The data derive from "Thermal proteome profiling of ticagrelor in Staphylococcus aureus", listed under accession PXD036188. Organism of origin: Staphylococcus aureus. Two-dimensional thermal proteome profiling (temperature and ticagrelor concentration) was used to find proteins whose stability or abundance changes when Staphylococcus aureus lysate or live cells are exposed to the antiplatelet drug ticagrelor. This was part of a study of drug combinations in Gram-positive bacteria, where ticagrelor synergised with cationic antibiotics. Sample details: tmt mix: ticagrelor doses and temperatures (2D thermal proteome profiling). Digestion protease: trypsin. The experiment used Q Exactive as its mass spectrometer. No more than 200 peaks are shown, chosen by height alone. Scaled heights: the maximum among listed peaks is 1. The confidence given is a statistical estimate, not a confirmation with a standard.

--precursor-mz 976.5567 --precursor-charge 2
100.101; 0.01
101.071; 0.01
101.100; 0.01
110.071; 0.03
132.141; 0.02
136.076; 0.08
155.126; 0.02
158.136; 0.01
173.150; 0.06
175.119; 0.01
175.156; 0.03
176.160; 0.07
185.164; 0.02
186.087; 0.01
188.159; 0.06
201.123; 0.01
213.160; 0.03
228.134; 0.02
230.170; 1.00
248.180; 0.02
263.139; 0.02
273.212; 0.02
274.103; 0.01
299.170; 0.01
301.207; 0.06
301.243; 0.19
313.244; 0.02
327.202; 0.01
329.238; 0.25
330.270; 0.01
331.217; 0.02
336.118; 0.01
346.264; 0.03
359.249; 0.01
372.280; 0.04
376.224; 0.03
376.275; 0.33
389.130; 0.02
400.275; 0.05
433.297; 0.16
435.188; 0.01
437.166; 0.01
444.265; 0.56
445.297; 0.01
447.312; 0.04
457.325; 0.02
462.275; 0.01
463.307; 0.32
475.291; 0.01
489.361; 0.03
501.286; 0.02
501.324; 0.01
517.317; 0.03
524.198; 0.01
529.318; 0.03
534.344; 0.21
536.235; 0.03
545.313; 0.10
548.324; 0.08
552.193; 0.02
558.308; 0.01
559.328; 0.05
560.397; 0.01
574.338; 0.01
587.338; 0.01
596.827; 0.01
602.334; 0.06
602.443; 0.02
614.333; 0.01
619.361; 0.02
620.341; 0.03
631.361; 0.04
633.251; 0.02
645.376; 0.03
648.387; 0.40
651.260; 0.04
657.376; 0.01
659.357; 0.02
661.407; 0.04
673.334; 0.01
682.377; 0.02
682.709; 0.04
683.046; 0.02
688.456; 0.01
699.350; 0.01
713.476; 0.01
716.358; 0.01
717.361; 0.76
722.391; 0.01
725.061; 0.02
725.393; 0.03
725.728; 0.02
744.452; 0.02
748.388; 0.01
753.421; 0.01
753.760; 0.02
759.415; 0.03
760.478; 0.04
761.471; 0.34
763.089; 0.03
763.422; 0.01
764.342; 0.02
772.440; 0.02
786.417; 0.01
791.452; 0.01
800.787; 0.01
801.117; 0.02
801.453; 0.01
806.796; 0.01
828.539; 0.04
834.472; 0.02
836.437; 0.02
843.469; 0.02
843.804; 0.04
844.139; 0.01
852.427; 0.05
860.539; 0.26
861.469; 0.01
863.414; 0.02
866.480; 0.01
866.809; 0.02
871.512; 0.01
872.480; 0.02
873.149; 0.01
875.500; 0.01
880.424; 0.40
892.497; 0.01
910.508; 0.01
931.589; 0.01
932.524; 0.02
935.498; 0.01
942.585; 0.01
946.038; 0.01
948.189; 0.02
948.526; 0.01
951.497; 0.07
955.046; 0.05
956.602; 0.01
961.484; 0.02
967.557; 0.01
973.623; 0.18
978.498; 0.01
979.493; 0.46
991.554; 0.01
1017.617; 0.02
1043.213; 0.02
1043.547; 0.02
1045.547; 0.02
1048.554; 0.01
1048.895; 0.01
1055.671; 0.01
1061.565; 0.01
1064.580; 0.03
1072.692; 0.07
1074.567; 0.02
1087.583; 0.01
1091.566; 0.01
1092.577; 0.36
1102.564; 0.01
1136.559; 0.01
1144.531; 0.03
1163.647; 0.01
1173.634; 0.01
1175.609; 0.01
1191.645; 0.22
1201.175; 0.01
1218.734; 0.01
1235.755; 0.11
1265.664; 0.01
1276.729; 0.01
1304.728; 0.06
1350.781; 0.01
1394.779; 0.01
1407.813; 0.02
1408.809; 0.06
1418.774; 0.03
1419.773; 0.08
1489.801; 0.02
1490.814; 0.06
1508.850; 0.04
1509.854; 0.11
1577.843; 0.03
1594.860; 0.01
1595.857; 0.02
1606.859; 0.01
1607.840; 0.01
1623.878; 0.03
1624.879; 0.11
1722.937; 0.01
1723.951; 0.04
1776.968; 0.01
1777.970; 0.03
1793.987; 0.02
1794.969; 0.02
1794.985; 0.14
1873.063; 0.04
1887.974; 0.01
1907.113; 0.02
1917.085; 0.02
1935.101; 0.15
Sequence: (tmt)-VDTGDYVIVINASK(tmt), near certain, 99%
PTMs: a TMT 6/10/11-plex tag on the N-terminus and a TMT 6/10/11-plex tag on K14; Elemental formula: C82[13C]8H148N18[15N]2O27; Error: -2.2 ppm; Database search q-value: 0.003; Protein: Large ribosomal subunit protein uL13 (rplM, Q99S51); Protein positions: 49-62; Species: Staphylococcus aureus; Stretches of unproven order: none
Peak identities: cleaved tag (230.170); b5+ (717.361); b2+ (444.265); b7+ (979.493); y4+ (648.387); b6+ (880.424); b8+ (1092.577); y5+ (761.471); y1+ (376.275); y2+ (463.307); y6+ (860.539); b1+ (329.238); b9+ (1191.645); y3+ (534.344); a1+ (301.243); y7+ (973.623); y9+ (1235.755); b3+ (545.313); Y immonium (136.076); y8+ (1072.692); a7+ (951.497); b4+ (602.334); b10+ (1304.728); a6+ (852.427); y12+ (1508.850); y4-NH3+ (631.361); b11+ (1418.774); a3+ (517.317); y13+ (1623.878); a8+ (1064.580); int. YVI (376.224); int. VI (213.160); int. DTGD (389.130); y11+ (1407.813); b12+ (1489.801); int. YV (263.139); int. VI-CO (185.164); b7-H2O+ (961.484); int. IN (228.134); b8-H2O+ (1074.567); b5-H2O+ (699.350); int. NA (186.087); a9+ (1163.647); y13-NH3+ (1606.859); y10+ (1350.781); y8-NH3+ (1055.671); int. DTG (274.103); y7-NH3+ (956.602); b9-H2O+ (1173.634); y2-H2O+ (445.297); y1-NH3+ (359.249); int. TGDY (437.166); int. GDY (336.118); int. VIN (327.202); precursor-H2O++ (967.557); int. GDYV (435.188); int. YVIV (475.291); int. INA (299.170); a10+ (1276.729); a4+ (574.338); y9-NH3+ (1218.734)